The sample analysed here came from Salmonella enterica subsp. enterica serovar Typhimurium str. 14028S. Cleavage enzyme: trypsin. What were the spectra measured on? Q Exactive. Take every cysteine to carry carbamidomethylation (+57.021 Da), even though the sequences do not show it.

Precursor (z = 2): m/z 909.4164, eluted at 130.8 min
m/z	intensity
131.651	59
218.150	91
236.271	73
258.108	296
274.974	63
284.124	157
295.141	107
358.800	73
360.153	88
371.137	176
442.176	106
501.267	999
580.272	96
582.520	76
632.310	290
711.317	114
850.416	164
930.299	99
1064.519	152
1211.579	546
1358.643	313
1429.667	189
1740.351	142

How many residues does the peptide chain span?
The peptide is 17 residues long.

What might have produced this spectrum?
EGAMAFFDVFAMPADAK 0.99

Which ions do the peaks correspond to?
218.150 = y_2, 258.108 = b_3, 284.124 = int PAD, 371.137 = b_4-H2O, 442.176 = b_5-H2O, 501.267 = y_5, 632.310 = y_6, 850.416 = y_8, 1064.519 = y_10, 1211.579 = y_11, 1358.643 = y_12, 1429.667 = y_13